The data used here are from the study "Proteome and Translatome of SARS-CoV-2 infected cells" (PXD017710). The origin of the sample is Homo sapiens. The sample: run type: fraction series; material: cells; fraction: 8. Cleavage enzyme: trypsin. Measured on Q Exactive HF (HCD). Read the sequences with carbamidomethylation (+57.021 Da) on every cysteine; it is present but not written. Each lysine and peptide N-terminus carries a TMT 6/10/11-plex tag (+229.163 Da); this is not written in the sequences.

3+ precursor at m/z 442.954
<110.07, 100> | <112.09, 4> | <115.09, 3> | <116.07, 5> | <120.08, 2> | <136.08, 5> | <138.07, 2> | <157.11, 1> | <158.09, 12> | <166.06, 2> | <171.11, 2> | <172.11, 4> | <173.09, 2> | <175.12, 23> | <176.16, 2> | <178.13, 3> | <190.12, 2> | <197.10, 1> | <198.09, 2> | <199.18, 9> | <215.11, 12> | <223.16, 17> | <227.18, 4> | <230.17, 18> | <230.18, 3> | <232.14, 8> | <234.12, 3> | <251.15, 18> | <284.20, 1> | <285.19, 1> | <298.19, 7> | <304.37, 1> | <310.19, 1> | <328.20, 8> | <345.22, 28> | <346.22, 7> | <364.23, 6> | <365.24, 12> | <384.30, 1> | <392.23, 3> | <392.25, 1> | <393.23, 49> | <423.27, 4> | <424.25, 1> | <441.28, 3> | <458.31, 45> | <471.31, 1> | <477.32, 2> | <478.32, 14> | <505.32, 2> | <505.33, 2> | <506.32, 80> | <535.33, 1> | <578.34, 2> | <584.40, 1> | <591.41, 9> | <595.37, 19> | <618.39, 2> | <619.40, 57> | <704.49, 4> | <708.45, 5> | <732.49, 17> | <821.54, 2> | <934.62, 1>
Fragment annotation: H immonium = 110.07 | R-NH3 immonium = 112.09 | Y immonium = 136.08 | y1-H2O = 157.11 | y1-NH3 = 158.09 | internal LG = 171.11 | y1 = 175.12 | internal LL-CO = 199.18 | y2-NH3 = 215.11 | internal LH-CO = 223.16 | internal LL = 227.18 | cleaved tag = 230.17 | y2 = 232.14 | internal LH = 251.15 | internal LLG = 284.20 | y5++ = 298.19 | y3-NH3 = 328.20 | y3 = 345.22 | internal LLH = 364.23 | a1 = 365.24 | b1 = 393.23 | y4-NH3 = 441.28 | y4 = 458.31 | internal LLLH = 477.32 | a2 = 478.32 | b2 = 506.32 | y5-NH3 = 578.34 | a3 = 591.41 | y5 = 595.37 | b3 = 619.40 | a4 = 704.49 | y6 = 708.45 | b4 = 732.49 | y7 = 821.54 | y8 = 934.62
Candidate peptides: {"YLLLHLLGR": "99%"}
PTMs: only the fixed ones
Elemental formula: C61[13C]4H108N15[15N]O13
Intensity explained: 90%
Bond coverage: 8 of 8
Observed mass: 1325.840 Da
Order not fixed by the main ion series: none